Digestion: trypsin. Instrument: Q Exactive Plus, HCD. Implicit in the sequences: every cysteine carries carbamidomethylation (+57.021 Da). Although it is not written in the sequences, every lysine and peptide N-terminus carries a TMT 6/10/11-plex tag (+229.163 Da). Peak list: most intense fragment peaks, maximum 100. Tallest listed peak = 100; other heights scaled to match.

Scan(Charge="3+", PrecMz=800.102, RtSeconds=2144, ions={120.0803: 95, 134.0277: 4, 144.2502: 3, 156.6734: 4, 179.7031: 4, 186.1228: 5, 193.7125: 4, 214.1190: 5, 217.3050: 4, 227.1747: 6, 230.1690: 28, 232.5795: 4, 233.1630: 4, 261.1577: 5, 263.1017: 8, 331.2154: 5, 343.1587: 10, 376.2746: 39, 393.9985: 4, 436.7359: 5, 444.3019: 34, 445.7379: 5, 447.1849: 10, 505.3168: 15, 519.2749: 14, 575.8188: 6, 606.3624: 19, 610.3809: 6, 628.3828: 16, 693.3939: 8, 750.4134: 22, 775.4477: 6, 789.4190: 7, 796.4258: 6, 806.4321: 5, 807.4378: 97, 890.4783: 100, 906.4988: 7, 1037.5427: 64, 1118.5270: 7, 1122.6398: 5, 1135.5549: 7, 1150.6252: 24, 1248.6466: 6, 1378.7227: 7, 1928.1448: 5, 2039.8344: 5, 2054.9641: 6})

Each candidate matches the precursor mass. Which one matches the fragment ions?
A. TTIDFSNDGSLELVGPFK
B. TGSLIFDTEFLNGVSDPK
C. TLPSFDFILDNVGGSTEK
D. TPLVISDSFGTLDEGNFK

The peptide is TLPSFDFILDNVGGSTEK (C). b and y ions that find a matching peak: 4 for A, 2 for B, 16 for C and 2 for D.

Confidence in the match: confident
Assigned peaks:
890.4783: b6
807.4378: y6
120.0803: imm F
1037.5427: b7
376.2746: y1
444.3019: b2
230.1690: whole tag
1150.6252: b8
750.4134: y5
606.3624: y3
628.3828: b4
505.3168: y2
447.1849: PSFD internal
343.1587: LDN internal
263.1017: FD internal
693.3939: y4
1135.5549: y9
906.4988: y7
1118.5270: y9-NH3
789.4190: y6-H2O
1378.7227: b10
227.1747: IL internal
1248.6466: y10
610.3809: b4-H2O
775.4477: b5
214.1190: NV internal
331.2154: b1
261.1577: FI internal
186.1228: NV-CO internal
233.1630: FI-CO internal